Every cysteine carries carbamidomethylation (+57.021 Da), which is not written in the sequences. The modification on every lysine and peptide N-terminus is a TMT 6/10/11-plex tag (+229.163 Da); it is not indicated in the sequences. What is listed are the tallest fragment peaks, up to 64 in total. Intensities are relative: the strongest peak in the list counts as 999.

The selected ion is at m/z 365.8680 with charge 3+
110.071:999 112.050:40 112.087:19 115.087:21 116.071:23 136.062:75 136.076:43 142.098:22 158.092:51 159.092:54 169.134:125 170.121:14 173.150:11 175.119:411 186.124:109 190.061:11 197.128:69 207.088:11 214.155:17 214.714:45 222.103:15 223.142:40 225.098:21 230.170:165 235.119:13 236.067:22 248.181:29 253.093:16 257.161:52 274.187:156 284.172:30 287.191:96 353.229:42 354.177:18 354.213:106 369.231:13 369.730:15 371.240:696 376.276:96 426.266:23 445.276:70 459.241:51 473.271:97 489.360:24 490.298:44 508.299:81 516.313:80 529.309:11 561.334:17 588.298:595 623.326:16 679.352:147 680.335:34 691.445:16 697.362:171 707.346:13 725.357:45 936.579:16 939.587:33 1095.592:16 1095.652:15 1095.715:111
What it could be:
1. GWDHPVR	0.99
Molecular formula: C47[13C]4H75N14[15N]O12; Monoisotopic mass: 1094.5824 Da; Precursor mass error: -0.2 ppm; Explained intensity: 78%; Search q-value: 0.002; Source protein: Zinc finger FYVE domain-containing protein 1 (ZFYVE1, Q9HBF4); Protein positions: 759-765; Organism: Homo sapiens; Neutral mass: 1094.582 Da; Order not fixed by the main ion series: none
Peak annotations: 110.071 H immonium, 112.087 R-NH3 immonium, 158.092 y1-NH3, 159.092 W immonium, 169.134 int(PV-CO), 175.119 y1, 186.124 y3++, 197.128 int(PV), 225.098 int(DH-CO), 230.170 cleaved tag, 235.119 int(HP), 253.093 int(DH), 257.161 y2-NH3, 274.187 y2, 287.191 b1, 353.229 y3-H2O, 354.177 b4-H2O++, 354.213 y3-NH3, 371.240 y3, 445.276 a2, 473.271 b2, 508.299 y4, 588.298 b3, 623.326 y5, 697.362 a4, 707.346 b4-H2O, 725.357 b4, 1095.592 precursor

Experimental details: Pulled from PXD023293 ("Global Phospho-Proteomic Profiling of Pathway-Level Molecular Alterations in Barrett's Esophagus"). The sample was taken from Homo sapiens. Sample conditions: material: esophageal biopsy; multiplexed: Barrett's esophagus, paired adjacent normal and non-Barrett's control biopsies. Digestion: trypsin. The mass spectrometer used for acquisition was Q Exactive HF-X. Multiply charged fragments may be listed at their singly charged m/z, since the data were charge-deconvoluted.